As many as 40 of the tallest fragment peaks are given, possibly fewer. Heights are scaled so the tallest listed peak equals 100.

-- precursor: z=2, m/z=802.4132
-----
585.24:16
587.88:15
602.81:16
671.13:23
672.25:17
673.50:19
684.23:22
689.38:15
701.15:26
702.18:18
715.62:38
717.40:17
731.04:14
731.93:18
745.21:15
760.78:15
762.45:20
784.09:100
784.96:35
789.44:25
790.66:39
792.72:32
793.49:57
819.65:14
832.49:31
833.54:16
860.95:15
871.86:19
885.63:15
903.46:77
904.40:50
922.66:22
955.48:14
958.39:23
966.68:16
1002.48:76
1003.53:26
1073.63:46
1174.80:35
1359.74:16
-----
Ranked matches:
- LNSDTAVADAESIVAK (very high)
PTMs: none
Formula: C67H114N18O27
Calculated mass: 1602.8101 Da
Explained intensity: 50%
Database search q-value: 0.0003
Protein: PCI domain-containing protein (KP509_06G086700, A0A8T2URH1)
Protein's organism: Ceratopteris richardii
Ion assignments: 903.46 = y9 | 1002.48 = y10 | 793.49 = parent-H2O^2+ | 904.40 = y9 isotope | 1073.63 = y11 | 1174.80 = y12 | 832.49 = y8 | 701.15 = b7 | 1003.53 = y10 isotope | 958.39 = b10 | 684.23 = b7-NH3 | 673.50 = a7 | 717.40 = y7 | 833.54 = y8 isotope | 1359.74 = y14-NH3 | 585.24 = b6-NH3 | 587.88 = y12^2+

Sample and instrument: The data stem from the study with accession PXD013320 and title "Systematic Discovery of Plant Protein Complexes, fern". Organism(s): Ceratopteris richardii. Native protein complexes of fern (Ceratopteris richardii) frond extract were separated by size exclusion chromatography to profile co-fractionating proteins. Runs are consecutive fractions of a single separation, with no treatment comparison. Sample conditions: run type: fraction series; material: frond extract; extract: native extract, size exclusion chromatography. Peptides were produced with trypsin as the protease. Spectra from Orbitrap Fusion. Fragment tolerance: 0.5 m/z.